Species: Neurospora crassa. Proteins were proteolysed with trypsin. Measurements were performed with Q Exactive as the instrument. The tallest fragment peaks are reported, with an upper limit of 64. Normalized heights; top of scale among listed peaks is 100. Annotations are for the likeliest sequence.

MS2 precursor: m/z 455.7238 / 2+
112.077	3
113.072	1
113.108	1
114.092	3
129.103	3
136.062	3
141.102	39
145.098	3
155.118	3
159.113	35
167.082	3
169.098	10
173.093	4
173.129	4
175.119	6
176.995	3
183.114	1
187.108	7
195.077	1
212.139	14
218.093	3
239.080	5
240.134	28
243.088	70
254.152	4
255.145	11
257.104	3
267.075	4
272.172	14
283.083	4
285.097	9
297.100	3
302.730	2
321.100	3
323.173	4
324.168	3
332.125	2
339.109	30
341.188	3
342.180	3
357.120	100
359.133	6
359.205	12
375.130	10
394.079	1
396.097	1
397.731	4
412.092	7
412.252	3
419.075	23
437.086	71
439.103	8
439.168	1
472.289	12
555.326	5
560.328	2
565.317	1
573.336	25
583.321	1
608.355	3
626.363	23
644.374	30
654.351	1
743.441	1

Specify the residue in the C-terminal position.
R = arginine.

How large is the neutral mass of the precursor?
The calculation (m/z − 1.00728) × 2 returns 909.433 Da.

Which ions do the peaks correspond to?
y6+ (644.374), b3-H3PO4+ (240.134), y5+ (573.336), y6-H2O+ (626.363), y2+ (272.172), y4+ (472.289), y3+ (359.205), y2-NH3+ (255.145), b2-H3PO4+ (169.098), y1+ (175.119), y5-H2O+ (555.326), a2+ (239.080), b2+ (267.075), y3-NH3+ (342.180), y7+ (743.441)

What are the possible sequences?
S[Phospho]VATLSPR
Match probability: 99%

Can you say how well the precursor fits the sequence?
By calculation the m/z is 455.7233, which means an error of +1.0 ppm.

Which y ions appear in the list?
y1, y2, y3, y4, y5, y6 and y7.